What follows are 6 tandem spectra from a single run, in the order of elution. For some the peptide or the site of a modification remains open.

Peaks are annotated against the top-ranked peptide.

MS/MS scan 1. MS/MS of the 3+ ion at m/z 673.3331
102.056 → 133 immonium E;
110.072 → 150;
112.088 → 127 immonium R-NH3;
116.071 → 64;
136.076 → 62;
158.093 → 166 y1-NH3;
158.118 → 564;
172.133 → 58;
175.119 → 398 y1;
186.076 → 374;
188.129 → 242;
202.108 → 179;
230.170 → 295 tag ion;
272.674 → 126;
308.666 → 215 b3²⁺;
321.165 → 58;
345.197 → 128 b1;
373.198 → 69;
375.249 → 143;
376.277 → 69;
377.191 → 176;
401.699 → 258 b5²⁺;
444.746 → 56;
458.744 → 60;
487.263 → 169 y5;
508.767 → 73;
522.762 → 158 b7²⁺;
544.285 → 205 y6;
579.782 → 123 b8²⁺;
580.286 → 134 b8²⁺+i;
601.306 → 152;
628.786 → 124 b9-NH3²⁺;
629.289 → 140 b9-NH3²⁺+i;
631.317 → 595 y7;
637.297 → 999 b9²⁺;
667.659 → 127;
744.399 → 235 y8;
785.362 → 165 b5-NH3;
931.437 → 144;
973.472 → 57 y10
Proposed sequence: [+229.1629]-DRDGELENDISGPSAGR picked at isotope +1
How sure: 0.99
Molecular formula: C78[13C]4H134N25[15N]O33 | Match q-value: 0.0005 | Protein's organism: Mus musculus

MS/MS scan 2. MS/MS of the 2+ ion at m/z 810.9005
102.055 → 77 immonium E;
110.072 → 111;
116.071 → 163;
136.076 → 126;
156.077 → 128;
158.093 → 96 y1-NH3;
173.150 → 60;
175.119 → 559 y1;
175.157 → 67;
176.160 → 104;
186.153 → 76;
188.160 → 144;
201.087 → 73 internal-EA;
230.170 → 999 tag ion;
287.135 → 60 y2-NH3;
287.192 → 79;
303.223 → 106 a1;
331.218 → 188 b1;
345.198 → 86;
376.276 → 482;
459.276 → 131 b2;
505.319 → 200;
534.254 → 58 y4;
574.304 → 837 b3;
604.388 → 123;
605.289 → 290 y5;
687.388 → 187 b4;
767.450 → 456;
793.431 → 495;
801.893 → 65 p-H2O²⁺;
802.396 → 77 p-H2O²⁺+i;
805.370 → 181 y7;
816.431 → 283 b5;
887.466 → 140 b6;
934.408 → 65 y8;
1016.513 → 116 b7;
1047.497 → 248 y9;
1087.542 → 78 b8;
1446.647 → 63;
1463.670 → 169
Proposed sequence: [+229.1629]-TQDIEAEASE[+14.0157]ER
How sure: 0.80
Other contenders: [+229.1629]-TQDIEAEASEE[+14.0157]R [0.10]
The doubt is over which residue is modified.
Protein's organism: Mus musculus

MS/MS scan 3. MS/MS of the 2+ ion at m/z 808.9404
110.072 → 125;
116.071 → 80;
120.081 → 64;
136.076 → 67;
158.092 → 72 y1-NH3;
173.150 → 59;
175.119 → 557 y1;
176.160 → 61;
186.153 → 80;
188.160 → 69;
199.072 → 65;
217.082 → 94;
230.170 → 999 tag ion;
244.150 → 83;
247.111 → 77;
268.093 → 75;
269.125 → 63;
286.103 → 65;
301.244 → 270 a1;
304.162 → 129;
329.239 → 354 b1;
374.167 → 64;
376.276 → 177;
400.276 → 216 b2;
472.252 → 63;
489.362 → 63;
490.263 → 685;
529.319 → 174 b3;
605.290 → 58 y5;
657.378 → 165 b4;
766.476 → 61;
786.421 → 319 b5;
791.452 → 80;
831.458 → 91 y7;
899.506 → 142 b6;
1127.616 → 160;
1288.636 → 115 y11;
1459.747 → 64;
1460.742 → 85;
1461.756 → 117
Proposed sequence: [+229.1629]-VAEQELLD[+14.0157]ASE[+14.0157]R
How sure: 0.60
Other contenders: [+229.1629]-VAEQELLDASE[+14.0157]R[+14.0157] [0.25]
The doubt is over which residue is modified.
Protein's organism: Mus musculus

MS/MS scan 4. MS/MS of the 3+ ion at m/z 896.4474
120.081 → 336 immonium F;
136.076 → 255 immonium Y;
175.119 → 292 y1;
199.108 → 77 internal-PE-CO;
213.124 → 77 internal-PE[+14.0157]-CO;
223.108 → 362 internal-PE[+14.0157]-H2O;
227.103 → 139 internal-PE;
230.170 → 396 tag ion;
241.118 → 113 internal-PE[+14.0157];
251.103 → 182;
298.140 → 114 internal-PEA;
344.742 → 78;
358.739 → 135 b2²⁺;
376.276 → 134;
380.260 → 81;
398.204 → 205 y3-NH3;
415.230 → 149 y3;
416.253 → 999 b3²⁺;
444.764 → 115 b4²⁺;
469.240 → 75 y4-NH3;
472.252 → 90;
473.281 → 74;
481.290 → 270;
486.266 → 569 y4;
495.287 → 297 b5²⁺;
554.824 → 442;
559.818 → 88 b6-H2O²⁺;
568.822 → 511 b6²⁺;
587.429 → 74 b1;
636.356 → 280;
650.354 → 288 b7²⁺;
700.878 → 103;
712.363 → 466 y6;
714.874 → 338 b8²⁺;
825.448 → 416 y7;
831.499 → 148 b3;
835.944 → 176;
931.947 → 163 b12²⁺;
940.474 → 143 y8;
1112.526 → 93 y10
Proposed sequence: [+229.1629]-K[+229.1629]EDGTFYEFGDDIPEAPE[+14.0157]R
How sure: 0.90
Molecular formula: C115[13C]8H181N25[15N]2O40 | Precursor error: +1.3 ppm | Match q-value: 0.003 | Protein's organism: Mus musculus

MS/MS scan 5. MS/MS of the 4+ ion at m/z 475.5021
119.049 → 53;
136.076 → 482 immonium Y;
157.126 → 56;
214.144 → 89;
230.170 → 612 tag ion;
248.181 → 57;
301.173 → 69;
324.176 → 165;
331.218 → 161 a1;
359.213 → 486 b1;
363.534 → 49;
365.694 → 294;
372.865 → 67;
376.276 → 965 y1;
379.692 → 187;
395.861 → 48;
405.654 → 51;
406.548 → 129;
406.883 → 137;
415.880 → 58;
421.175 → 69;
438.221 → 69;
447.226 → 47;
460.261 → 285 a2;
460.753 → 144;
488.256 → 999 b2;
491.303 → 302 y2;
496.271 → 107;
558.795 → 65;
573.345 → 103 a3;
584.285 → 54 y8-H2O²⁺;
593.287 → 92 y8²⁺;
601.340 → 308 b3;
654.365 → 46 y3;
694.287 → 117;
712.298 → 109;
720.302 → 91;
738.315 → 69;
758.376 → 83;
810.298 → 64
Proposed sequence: [+229.1629]-EEIIPVAPEYDK[+229.1629] plus a calcium ion in place of two protons (+37.947 Da), site not determined
How sure: 0.90
Protein's organism: Mus musculus

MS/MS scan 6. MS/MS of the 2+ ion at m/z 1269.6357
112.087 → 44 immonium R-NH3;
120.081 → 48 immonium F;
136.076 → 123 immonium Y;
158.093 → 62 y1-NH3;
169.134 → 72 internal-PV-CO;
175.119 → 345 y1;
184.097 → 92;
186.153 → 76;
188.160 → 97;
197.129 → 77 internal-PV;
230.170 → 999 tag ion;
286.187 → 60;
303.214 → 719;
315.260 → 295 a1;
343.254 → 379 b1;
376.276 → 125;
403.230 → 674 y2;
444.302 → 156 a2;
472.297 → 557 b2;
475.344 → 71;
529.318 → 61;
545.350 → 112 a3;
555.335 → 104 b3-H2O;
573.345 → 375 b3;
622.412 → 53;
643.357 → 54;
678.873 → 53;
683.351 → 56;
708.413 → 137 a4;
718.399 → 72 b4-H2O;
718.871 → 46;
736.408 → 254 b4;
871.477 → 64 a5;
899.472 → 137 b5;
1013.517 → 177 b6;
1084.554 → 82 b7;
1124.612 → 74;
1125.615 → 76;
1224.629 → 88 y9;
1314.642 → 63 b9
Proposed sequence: [+229.1629]-LETYYNATEPVISFYDK[+100.0160]R
How sure: 0.40

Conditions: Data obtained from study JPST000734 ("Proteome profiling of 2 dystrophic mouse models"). Sample origin: Mus musculus. Experimental condition: strain: C57BL/6 background; material: tibialis anterior muscle; health: mixed: healthy and Duchenne muscular dystrophy models; multiplexed genotypes: wild type, mdx, mdx52 (3 mice each); fraction: IEF fraction 17. The proteins had been digested by trypsin. Instrument: Q Exactive (fragmentation by HCD).